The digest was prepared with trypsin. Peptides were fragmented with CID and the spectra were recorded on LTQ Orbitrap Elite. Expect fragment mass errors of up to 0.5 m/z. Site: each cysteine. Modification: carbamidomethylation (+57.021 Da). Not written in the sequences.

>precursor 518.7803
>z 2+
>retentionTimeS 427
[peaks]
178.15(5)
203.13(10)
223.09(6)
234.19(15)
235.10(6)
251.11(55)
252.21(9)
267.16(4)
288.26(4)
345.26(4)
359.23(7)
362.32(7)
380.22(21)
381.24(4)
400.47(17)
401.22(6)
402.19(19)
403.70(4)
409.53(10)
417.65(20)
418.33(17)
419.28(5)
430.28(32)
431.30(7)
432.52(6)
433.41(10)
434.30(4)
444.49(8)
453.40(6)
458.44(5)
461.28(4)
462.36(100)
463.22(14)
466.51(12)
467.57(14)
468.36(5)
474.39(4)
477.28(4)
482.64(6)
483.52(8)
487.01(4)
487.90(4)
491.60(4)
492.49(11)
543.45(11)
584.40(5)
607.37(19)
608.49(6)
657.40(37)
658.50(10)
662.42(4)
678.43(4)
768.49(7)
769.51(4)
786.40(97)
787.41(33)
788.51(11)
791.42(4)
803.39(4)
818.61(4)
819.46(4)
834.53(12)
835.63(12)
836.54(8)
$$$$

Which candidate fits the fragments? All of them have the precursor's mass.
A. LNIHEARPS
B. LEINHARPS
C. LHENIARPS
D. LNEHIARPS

The peptide is LHENIARPS (C). Matched b and y ions: 9 for A, 9 for B, 14 for C and 10 for D.

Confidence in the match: 0.99
Peaks accounted for:
y8++: 462.36
y7: 786.40
b2: 251.11
y6: 657.40
y7 isotope: 787.41
y4: 430.28
b3: 380.22
b5: 607.37
b2-NH3: 234.19
b7: 834.53
b8++: 466.51
y5: 543.45
y6 isotope: 658.50
y2: 203.13
b3-H2O: 362.32
y7-H2O: 768.49
y3: 359.23
y4 isotope: 431.30
a2: 223.09
b5 isotope: 608.49
b3 isotope: 381.24
b4-NH3: 477.28
b6: 678.43